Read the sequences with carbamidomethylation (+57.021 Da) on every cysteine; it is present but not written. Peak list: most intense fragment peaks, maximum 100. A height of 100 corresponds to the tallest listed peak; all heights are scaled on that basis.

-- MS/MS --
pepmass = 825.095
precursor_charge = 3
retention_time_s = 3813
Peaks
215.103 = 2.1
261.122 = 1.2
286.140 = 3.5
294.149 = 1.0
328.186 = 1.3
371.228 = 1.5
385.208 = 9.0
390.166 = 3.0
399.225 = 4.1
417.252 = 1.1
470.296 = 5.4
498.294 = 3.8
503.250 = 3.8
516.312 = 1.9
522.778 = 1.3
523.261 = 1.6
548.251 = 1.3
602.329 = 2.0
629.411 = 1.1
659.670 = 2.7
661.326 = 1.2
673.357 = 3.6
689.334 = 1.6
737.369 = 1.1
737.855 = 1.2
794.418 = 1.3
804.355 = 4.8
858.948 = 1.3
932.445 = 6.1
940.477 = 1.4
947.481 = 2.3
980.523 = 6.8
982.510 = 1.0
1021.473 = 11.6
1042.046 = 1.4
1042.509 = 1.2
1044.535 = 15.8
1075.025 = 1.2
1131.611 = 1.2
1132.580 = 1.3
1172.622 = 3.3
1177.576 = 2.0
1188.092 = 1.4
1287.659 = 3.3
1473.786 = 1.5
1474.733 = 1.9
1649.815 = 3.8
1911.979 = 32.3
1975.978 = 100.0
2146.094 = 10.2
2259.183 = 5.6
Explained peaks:
294.149,y(2) +M(+15.99)K
523.261,y(4) +TQ
947.481,y(8)
1044.535,y(9) +P
522.778,y(9)²⁺
1172.622,y(10) +K
1287.659,y(11) +D
737.369,y(12)²⁺ +W
1975.978,y(16)
2146.094,y(18) +GI
2259.183,y(19) +L
215.103,b(2) +VD
328.186,b(3) +L
385.208,b(4) +G
498.294,b(5) +I
1911.979,y(16)-CH4SO
982.510,b(9)-H2O
470.296,a(5)
261.122,int(PY)
286.140,int(DLG)
390.166,int(PYE)
399.225,int(DLGI)
503.250,int(IPYE)
804.355,int(PYELWD)
What it could be:
1. VDLGIPYELWDKPPVEVTQM(+15.99)K, confident, 99%
PTMs: oxidation on M20; Chemical formula: C114H177N25O34S; Monoisotopic mass: 2472.2610 Da; Explained intensity: 77%; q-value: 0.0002; From protein: Canopy b (CNPYb, Q9VVW7); Organism: Drosophila melanogaster; Measured neutral mass: 2472.263 Da

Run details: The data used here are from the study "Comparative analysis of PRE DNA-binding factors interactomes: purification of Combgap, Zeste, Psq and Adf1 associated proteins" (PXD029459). The sample analysed here came from Drosophila melanogaster. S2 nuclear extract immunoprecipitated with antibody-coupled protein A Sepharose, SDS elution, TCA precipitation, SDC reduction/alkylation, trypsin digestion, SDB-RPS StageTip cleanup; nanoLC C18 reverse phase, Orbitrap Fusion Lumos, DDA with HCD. Conditions of this sample: strain: S2 cells; material: nuclear extract; extract: immunoprecipitation eluate. Peptides were generated by digestion with trypsin. The spectra were recorded on Orbitrap Fusion Lumos.